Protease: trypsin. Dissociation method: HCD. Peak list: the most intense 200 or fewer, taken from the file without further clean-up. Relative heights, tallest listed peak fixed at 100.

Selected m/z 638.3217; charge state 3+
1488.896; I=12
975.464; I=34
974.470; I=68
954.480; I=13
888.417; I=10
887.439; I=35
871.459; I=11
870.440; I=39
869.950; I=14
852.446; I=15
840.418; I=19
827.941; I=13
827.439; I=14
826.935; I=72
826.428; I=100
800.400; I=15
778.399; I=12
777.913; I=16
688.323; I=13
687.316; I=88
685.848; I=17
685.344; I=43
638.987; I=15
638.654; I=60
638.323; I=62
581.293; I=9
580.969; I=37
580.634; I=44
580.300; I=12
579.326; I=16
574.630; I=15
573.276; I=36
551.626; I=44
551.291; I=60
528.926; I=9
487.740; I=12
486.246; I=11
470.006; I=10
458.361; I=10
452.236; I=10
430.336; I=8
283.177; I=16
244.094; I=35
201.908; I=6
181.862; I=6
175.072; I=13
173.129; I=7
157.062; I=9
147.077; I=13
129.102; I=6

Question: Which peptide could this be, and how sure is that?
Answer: SSSPGKPQAVSSLNSSHSR
Probability correct: 99%

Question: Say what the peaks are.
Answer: 147.077 = a2; 157.062 = b2-H2O; 175.072 = b2; 244.094 = b3-H2O; 283.177 = int(PGK); 486.246 = y4; 487.740 = y9²⁺; 551.291 = y16³⁺; 551.626 = y16³⁺ isotope; 573.276 = y5; 579.326 = int(PGKPQA); 580.300 = y17³⁺; 638.323 = prec³⁺; 638.654 = prec³⁺ isotope; 638.987 = prec³⁺ 2nd isotope; 685.344 = y13²⁺; 685.848 = y13²⁺ isotope; 687.316 = y6; 688.323 = y6 isotope; 777.913 = y15²⁺; 800.400 = y7; 826.428 = y16²⁺; 826.935 = y16²⁺ isotope; 827.439 = y16²⁺ 2nd isotope; 827.941 = y16²⁺ 3rd isotope; 840.418 = b9; 869.950 = y17²⁺; 887.439 = y8; 974.470 = y9